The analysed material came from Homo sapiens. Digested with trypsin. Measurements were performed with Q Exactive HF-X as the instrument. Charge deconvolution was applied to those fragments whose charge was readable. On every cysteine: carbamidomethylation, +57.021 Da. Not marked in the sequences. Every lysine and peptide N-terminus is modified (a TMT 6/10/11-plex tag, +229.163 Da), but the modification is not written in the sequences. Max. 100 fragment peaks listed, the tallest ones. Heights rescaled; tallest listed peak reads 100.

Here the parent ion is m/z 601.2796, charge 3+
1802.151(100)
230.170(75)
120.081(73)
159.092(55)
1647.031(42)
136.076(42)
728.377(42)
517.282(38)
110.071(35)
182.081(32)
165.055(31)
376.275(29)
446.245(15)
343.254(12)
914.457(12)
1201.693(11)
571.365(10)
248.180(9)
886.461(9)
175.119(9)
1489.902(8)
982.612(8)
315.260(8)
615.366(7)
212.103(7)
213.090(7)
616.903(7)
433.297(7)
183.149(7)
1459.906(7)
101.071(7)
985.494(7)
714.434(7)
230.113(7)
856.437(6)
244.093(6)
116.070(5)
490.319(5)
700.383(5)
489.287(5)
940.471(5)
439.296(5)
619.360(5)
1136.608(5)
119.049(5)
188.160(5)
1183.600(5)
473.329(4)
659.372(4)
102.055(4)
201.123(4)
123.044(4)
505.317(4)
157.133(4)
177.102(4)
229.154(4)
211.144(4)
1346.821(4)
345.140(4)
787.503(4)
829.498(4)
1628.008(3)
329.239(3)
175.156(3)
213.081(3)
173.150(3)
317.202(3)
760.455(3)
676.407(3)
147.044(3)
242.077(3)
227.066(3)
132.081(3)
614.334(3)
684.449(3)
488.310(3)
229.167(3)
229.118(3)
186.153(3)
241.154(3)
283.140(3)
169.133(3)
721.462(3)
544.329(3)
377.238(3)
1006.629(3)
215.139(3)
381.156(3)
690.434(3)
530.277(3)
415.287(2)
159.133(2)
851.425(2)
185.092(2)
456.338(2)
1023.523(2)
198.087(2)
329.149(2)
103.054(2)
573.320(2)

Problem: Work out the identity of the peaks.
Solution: 230.170 is tag ion, 120.081 is imm(F), 159.092 is imm(W), 136.076 is imm(Y), 728.377 is b5, 517.282 is b3, 182.081 is y1, 446.245 is b2, 914.457 is b6, 886.461 is a6, 101.071 is imm(Q), 985.494 is b7, 700.383 is a5, 489.287 is a3, 102.055 is imm(E), 345.140 is internal-TQD, 317.202 is b1, 614.334 is b4, 283.140 is internal-APN, 329.149 is y2

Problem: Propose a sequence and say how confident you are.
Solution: SEAPNWATQDSGFY
Reliability: very strong, 99%